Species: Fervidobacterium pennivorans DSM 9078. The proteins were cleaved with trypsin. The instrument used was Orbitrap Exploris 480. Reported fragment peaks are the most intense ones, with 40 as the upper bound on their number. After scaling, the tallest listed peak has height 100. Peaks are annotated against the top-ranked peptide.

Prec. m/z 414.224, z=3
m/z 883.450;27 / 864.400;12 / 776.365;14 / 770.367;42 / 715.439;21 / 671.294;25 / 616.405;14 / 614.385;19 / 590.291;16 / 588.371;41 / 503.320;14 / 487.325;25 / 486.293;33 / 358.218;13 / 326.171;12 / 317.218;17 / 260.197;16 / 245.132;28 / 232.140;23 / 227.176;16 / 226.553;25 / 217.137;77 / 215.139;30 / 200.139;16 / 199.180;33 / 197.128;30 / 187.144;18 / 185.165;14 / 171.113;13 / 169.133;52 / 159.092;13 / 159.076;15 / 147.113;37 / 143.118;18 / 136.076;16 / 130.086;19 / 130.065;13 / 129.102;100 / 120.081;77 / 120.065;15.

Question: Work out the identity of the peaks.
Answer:
| m/z | ion |
|---|---|
| 147.113 | y1 +K |
| 671.294 | y5 |
| 770.367 | y6 +V |
| 883.450 | y7 +L |
| 245.132 | b2 +IM |
| 358.218 | b3 +L |
| 129.102 | y1-H2O |
| 130.086 | y1-NH3 |
| 217.137 | a2 |

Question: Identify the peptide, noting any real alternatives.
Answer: IMLLVEEHEK
Posterior probability: 99%

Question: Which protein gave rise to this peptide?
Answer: Probable septum site-determining protein MinC (minC, H9UD30), residues 45 to 54.

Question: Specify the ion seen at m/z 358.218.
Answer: Peak at m/z 358.218, assigned b3: the first 3 residues (IML), charge 1+.

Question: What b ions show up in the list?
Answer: b2 and b3.

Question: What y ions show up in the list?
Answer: y1, y5, y6 and y7.